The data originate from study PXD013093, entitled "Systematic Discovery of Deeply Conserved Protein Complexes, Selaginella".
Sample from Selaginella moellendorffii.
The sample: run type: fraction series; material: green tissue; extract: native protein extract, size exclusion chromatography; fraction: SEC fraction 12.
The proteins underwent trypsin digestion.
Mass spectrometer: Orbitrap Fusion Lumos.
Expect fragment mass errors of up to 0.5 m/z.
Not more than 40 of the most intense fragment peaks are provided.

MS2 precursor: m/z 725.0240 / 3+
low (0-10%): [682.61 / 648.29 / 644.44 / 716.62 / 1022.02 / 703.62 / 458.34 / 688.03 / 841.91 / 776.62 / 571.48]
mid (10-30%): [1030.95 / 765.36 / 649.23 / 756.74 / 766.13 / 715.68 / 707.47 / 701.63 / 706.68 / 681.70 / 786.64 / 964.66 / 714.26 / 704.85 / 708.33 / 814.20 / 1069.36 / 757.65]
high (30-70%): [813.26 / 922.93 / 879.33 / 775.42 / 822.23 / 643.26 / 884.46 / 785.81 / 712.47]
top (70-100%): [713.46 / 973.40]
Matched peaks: 973.40 is y16++, 922.93 is y15++, 879.33 is y14++, 822.23 is y13++, 1030.95 is y17++, 765.36 is y12++, 649.23 is y16+++, 701.63 is y11++, 688.03 is b12-H2O++
Putative peptide: LDTSNLQNLTEYVFHLEH
Confidence in the match: 90%
Elemental formula: C97H145N25O32
Theoretical neutral mass: 2172.0487 Da
Error: +0.7 ppm
Matched intensity: 33%
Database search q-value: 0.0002
Order not fixed by the main ion series: N8-H18